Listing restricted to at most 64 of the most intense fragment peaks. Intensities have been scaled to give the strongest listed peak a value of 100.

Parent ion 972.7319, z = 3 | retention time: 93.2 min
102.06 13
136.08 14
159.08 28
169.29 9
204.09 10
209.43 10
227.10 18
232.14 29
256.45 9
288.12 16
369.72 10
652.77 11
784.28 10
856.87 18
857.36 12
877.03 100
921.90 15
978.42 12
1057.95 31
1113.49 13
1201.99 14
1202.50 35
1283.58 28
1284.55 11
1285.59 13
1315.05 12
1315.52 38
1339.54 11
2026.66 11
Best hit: TGEPEC[Carbamidomethyl]QC[Carbamidomethyl]LEAC[Carbamidomethyl]RPSYMPVC[Carbamidomethyl]GSDGR
Certainty: 90%
Modified residues: carbamidomethylation on C6, carbamidomethylation on C8, carbamidomethylation on C12 and carbamidomethylation on C20 | Calculated monoisotopic mass: 2915.1765 Da | Mass error: -0.9 ppm | Observed mass: 2915.174 Da
Interpreted peaks: immonium E 102.06, immonium Y 136.08, b2 159.08, y2 232.14, b3 288.12, b7-H2O 784.28, y15++ 856.87, y22+++ 877.03, y9 978.42, y18++ 1057.95, y20++ 1201.99, y20++ isotope 1202.50, y22++ 1315.05

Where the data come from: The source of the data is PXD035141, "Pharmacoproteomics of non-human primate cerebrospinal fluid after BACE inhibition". The sample was sourced from Macaca mulatta. Experimental condition: material: cerebrospinal fluid. Digestion enzyme: trypsin. Spectra from Q Exactive, fragmentation method HCD.